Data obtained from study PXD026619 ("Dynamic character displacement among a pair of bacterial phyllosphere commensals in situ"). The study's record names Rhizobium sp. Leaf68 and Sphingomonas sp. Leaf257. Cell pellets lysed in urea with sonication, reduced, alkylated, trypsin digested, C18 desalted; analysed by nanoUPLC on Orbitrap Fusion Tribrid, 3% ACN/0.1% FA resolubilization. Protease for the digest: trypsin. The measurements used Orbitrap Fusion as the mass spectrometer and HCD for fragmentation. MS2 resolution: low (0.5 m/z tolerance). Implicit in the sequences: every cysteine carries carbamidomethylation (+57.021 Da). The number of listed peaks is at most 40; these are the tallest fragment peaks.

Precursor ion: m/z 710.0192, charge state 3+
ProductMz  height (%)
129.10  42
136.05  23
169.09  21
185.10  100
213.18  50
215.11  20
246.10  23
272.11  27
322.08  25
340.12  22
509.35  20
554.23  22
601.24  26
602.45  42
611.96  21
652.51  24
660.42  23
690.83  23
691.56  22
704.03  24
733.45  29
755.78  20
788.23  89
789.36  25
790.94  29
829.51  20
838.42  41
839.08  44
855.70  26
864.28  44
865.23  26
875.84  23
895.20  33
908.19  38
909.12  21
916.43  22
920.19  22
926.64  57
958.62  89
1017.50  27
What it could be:
#1 VLTSM(+15.99)DYVWTKQDEAGLR (confidence 99%)
Mods: oxidation on M5
Chemical formula: C93H146N24O31S
Mass error: +2.4 ppm
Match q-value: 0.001
Protein match: Catalase-peroxidase (katG, A0ABU5LR48)
Stretches of unproven order: V1-L2, Y7-V8, D13-R18
Peaks accounted for: 660.42 (y6) | 788.23 (y7) | 916.43 (y8) | 1017.50 (y9) | 509.35 (y9(2+)) | 340.12 (y9(3+)) | 602.45 (y10(2+)) | 733.45 (y12(2+)) | 790.94 (y13(2+)) | 864.28 (y14(2+)) | 908.19 (y15(2+)) | 958.62 (y16(2+)) | 213.18 (b2) | 185.10 (a2) | 704.03 (precursor-H2O(3+)) | 136.05 (Imm-Y) | 789.36 (y7 M+1)